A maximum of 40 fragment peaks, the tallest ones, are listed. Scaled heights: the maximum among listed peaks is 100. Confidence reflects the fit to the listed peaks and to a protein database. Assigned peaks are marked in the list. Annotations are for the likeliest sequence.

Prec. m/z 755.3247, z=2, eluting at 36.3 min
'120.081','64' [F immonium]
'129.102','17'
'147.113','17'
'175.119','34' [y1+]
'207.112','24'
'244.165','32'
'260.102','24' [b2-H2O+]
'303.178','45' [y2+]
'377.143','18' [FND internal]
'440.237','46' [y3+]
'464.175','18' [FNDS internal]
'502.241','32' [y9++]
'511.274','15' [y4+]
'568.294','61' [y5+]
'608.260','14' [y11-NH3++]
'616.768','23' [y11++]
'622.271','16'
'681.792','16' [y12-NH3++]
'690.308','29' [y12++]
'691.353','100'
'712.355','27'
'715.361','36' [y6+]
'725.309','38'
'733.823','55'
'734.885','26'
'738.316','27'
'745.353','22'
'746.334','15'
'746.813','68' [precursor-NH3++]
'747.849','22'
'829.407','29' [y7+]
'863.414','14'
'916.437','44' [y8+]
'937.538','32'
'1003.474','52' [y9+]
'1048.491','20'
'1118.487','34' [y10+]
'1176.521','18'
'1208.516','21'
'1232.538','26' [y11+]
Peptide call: (+43.01)-SFNDSSNFGAHQR
Match confidence: confident, 99%
Molecular formula: C62H88N22O23
Calculated monoisotopic mass: 1508.6393 Da
Precursor error: -2.9 ppm
Explained intensity: 57%
Backbone bonds with an ion: 12 of 12
Protein: Zinc finger protein with KRAB and SCAN domains 2 (ZKSCAN2, Q63HK3)
Protein positions: 811-823
Species: Homo sapiens
Order taken from the database: none

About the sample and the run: Species of origin: Homo sapiens. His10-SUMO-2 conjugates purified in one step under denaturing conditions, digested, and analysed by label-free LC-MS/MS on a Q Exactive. The sample: strain: U2OS; treatment: untreated; time: 0 h; extract: His10-SUMO-2 conjugate purification (denaturing). Digestion protease: trypsin. The data were collected using HCD fragmentation.